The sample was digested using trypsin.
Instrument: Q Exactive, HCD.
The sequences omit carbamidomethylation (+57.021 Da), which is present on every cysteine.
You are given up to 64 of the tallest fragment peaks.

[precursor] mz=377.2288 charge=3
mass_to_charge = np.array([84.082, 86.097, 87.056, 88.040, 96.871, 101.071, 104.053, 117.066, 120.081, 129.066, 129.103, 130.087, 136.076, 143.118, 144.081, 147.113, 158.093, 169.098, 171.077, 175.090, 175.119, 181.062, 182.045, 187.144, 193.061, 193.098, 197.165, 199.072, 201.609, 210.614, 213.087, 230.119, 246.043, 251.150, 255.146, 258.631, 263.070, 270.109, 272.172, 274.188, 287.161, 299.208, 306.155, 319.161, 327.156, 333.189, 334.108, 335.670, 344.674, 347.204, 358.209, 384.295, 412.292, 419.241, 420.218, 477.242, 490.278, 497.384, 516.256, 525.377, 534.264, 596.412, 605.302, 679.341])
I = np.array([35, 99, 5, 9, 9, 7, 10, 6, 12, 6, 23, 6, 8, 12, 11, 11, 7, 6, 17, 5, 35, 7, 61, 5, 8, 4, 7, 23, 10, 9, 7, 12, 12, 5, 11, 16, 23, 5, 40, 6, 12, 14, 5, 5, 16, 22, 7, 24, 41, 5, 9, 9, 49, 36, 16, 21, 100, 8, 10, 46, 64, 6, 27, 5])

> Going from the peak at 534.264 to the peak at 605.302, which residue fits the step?
Taking the difference yields 71.038, in agreement with alanine (A), residue mass 71.037.

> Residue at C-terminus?
Arginine [R].

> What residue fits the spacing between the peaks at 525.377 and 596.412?
The gap comes to 71.035. The residue that fits is alanine (A), residue mass 71.037.

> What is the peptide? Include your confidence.
1. KGIILAGGSGTR (0.99)

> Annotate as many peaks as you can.
86.097,L/I immonium
534.264,y6
412.292,b4
525.377,b5
175.119,y1
84.082,K-NH3 immonium
605.302,y7
333.189,y3
477.242,y5
420.218,y4
258.631,y6-H2O++
299.208,b3
230.119,y5-H2O++
201.609,y4-H2O++
516.256,y6-H2O
210.614,y4++
384.295,a4
497.384,a5
158.093,y1-NH3
101.071,internal AG-CO
596.412,b6
169.098,b2-NH3
129.066,internal AG